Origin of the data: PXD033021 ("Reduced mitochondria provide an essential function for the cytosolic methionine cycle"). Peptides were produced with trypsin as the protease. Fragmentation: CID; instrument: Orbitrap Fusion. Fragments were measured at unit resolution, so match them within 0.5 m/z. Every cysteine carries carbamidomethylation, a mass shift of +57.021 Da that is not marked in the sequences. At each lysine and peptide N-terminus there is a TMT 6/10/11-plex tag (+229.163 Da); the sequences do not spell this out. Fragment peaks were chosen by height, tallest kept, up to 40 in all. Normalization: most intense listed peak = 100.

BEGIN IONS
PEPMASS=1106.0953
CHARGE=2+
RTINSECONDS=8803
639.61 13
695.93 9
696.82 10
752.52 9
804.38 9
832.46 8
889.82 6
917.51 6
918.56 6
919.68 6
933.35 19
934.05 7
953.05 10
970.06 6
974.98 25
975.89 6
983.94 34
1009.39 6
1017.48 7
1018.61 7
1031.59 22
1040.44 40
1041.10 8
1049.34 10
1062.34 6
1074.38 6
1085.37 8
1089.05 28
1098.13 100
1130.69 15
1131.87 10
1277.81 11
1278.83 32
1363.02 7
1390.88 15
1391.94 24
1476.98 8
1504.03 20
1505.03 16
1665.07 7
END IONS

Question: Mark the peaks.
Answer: 918.56 -> b6; 1017.48 -> b7; 1130.69 -> b8; 1277.81 -> b9; 639.61 -> b9++; 1390.88 -> b10; 695.93 -> b10++; 1504.03 -> b11; 752.52 -> b11++; 832.46 -> b12++; 933.35 -> b15++; 983.94 -> b16++; 1040.44 -> b17++; 917.51 -> y9-NH3; 804.38 -> y8-NH3 or b5; 1131.87 -> b8 isotope; 1505.03 -> b11 isotope

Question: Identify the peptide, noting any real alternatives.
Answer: SRPAYNVLFLLCGGSTLN
Assignment confidence: secure, 99%

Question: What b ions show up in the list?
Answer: b6, b7, b8, b9, b10, b11, b12, b15, b16 and b17.